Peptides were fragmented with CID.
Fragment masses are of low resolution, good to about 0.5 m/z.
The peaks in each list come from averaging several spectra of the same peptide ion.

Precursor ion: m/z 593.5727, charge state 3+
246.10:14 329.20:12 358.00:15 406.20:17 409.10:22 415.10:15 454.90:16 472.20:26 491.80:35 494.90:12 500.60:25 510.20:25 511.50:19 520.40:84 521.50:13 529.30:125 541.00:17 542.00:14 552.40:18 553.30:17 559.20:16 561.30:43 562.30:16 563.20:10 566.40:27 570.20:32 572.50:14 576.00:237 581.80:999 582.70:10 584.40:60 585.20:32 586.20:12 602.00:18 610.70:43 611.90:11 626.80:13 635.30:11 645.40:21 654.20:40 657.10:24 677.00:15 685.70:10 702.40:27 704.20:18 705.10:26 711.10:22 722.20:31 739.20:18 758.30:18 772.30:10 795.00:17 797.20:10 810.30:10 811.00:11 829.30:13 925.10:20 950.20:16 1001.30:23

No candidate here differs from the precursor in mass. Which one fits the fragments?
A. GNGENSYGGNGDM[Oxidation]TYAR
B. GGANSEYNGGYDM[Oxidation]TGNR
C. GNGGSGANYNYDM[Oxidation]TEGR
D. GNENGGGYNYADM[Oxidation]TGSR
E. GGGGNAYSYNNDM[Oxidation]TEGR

Option A, GNGENSYGGNGDM[Oxidation]TYAR. Per candidate, the matched b and y ions number 18 for A, 1 for B, 3 for C, 5 for D and 1 for E.

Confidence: confident, 99%
Explained peaks: 409.10 (y(3)), 491.80 (y(9)-H2O^2), 500.60 (y(9)^2), 510.20 (y(4)), 520.40 (y(10)-H2O^2), 529.30 (y(10)^2), 610.70 (y(11)^2), 645.40 (y(12)-H2O^2), 654.20 (y(12)^2), 657.10 (y(5)), 702.40 (y(13)-H2O^2), 705.10 (b(7)-NH3), 711.10 (y(13)^2), 722.20 (b(7))